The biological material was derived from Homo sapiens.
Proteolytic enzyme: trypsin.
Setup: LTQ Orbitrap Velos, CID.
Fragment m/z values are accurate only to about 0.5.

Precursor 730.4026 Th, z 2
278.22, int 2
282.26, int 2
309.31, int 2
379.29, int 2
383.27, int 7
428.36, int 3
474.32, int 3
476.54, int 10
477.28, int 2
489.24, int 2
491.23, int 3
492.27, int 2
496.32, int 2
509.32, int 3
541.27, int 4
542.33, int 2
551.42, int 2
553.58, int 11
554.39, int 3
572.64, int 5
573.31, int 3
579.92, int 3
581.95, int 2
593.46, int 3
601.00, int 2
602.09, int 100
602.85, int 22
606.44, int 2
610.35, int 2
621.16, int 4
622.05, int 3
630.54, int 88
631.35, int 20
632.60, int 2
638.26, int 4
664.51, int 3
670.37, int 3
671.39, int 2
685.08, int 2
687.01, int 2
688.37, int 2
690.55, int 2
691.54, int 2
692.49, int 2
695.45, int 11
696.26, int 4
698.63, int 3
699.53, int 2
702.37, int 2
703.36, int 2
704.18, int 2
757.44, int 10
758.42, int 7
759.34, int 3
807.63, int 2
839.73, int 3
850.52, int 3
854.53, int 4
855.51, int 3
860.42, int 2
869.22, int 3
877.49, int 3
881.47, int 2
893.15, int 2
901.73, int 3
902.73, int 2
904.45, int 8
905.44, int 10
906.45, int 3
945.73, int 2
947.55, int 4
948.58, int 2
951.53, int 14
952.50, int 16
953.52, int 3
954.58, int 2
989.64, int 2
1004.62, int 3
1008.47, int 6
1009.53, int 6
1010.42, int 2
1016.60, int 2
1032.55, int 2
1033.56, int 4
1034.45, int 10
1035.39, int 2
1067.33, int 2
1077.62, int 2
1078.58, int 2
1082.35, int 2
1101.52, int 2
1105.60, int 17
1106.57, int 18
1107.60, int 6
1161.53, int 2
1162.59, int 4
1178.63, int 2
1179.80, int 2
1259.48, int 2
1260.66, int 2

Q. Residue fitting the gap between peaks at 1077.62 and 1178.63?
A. The spacing of 101.01 matches threonine (T), whose residue mass is 101.05.

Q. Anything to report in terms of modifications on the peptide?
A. Yes, this peptide carries a heavy SILAC label on R14.

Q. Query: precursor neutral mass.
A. 1458.791 Da, where the mass equals 2 times (m/z − 1.00728).

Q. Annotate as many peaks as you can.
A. 282.26 = y2, 383.27 = y3, 476.54 = y8^2+, 491.23 = b6-H2O, 496.32 = y4, 509.32 = b6, 553.58 = y10^2+, 602.09 = y11^2+, 610.35 = y5, 630.54 = y12^2+, 757.44 = y6, 850.52 = b9, 854.53 = y7, 855.51 = y7 isotope, 947.55 = b10-NH3, 948.58 = b10-NH3 isotope, 951.53 = y8, 1008.47 = y9, 1077.62 = b11, 1105.60 = y10, 1161.53 = b12-NH3, 1178.63 = b12

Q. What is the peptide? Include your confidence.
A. SLGPPGPPFNITPR[Label:13C(6)15N(4)] (0.99)

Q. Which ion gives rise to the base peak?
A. Assignment for m/z 602.09: y11^2+, i.e. the last 11 residues (PPGPPFNITPR), charge 2+.

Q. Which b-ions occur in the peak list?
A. b6, b9, b11 and b12.

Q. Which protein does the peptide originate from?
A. Myoferlin (MYOF, Q9NZM1), residues 1770 to 1783.

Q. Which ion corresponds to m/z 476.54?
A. The peak at m/z 476.54 belongs to y8^2+, i.e. the last 8 residues (PPFNITPR), charge 2+.